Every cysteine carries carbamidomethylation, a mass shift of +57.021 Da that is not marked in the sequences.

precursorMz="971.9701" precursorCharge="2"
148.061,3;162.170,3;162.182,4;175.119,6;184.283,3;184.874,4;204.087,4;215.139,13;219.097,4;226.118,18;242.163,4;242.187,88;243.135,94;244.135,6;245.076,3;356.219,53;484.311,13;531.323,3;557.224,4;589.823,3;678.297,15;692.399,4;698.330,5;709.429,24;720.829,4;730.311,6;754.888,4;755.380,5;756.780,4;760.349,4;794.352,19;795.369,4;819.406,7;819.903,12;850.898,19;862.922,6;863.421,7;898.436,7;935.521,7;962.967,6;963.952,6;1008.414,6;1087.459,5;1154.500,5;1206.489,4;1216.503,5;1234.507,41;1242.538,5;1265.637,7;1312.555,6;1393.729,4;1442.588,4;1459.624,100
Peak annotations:
148.06 → y1
219.10 → y2
678.30 → y6
1008.41 → y9
1234.51 → y11
1459.62 → y13
730.31 → y13 2+
794.35 → y14 2+
850.90 → y15 2+
243.14 → b2
356.22 → b3
484.31 → b4
709.43 → b6
935.52 → b8
1265.64 → b11
1393.73 → b12
754.89 → b13 2+
819.41 → b14 2+
862.92 → b15 2+
898.44 → b16 2+
1216.50 → y11-H2O
1442.59 → y13-NH3
692.40 → b6-NH3
215.14 → a2
962.97 → precursor-H2O 2+
226.12 → internal PQ
242.19 → internal LK
245.08 → internal DE
557.22 → internal PESQD
819.90 → b14 2+ isotope
863.42 → b15 2+ isotope
Possible identities: {"LELKPQPESQDKDESAE": 0.99}
Modifications: none | Bond coverage: 11 of 16 | Source protein: DUF985 domain-containing protein (NEMVEDRAFT_v1g192342, A7SQ90) | Location: 165-181 | Species: Nematostella vectensis

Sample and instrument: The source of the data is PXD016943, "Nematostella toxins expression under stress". In terms of species, the sample is from Nematostella vectensis. Experimental condition: material: whole polyps (3 females pooled); strain: North Carolina population; treatment: control (20 °C, normal conditions). Protease: trypsin. MS instrument: Q Exactive | fragmentation: HCD.